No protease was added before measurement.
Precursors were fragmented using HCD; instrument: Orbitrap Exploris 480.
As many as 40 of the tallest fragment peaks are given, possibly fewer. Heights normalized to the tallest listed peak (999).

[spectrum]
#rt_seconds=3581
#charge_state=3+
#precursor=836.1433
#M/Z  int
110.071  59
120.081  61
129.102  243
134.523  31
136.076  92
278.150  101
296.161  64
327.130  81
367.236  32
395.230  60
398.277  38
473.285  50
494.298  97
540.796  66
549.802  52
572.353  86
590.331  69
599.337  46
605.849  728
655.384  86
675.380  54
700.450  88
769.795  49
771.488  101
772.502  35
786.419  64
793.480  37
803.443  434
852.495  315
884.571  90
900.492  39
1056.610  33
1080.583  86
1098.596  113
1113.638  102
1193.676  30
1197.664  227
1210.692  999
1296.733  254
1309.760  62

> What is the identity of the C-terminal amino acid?
Valine, i.e. V.

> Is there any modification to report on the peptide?
None.

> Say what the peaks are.
- y4, 473.285
- y5, 572.353
- y6, 700.450
- y7, 771.488
- y8, 884.571
- y10, 1056.610
- y11, 1113.638
- y12, 1210.692
- y12++, 605.849
- y13, 1309.760
- y13++, 655.384
- y17++, 852.495
- b4, 398.277
- b6, 675.380
- b7, 803.443
- b8, 900.492
- b10, 1098.596
- b10++, 549.802
- b11, 1197.664
- b11++, 599.337
- b12, 1296.733
- y12-NH3, 1193.676
- b7-NH3, 786.419
- b10-H2O, 1080.583
- b10-H2O++, 540.796
- b11-H2O++, 590.331
- internal-PPT-H2O, 278.150
- internal-PPT, 296.161
- internal-PGGD, 327.130
- internal-PPTV, 395.230
- internal-PPTVV, 494.298
- imm Y, 136.076

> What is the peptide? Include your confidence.
KVGINYQPPTVVPGGDLAKVQRAV
Est. probability: 0.99

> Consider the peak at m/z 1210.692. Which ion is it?
Assignment for m/z 1210.692: y12, i.e. the last 12 residues (PGGDLAKVQRAV), charge 1+.

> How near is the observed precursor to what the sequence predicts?
Expected m/z 836.1429; deviation +0.5 ppm.